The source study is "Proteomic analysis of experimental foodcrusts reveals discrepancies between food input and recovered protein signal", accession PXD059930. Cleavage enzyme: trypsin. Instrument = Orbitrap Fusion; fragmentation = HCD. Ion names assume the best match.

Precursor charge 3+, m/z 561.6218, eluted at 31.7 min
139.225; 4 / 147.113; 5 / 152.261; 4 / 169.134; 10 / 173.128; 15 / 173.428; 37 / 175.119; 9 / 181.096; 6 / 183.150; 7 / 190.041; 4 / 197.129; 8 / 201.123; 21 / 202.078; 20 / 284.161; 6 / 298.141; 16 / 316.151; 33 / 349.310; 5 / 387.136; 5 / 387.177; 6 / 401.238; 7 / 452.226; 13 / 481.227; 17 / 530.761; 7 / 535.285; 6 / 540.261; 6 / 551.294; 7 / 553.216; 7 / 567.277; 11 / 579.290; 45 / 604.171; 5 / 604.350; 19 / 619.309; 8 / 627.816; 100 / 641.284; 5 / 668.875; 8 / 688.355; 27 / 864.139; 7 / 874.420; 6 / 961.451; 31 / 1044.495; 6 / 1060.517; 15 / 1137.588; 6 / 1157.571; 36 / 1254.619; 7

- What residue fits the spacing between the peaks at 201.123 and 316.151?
  A gap of 115.028 fits aspartate (D), residue mass 115.027.

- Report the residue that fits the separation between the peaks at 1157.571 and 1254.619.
  The observed gap, 97.048, agrees with the residue mass of proline (P), 97.053.

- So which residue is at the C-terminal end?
  It is arginine (R).

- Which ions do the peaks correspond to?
    175.119 y1
  452.226 y4
  551.294 y5
  688.355 y6
  874.420 y8
  961.451 y9
  481.227 y9^2
  1060.517 y10
  530.761 y10^2
  1157.571 y11
  579.290 y11^2
  1254.619 y12
  627.816 y12^2
  201.123 b2
  316.151 b3
  619.309 y12-NH3^2
  298.141 b3-H2O
  173.128 a2
  169.134 PV-CO internal
  197.129 PV internal
  284.161 PVS internal
  567.277 PPVSAD internal

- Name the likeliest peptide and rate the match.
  {"ISDLPPVSADHVGGYR": "99%"}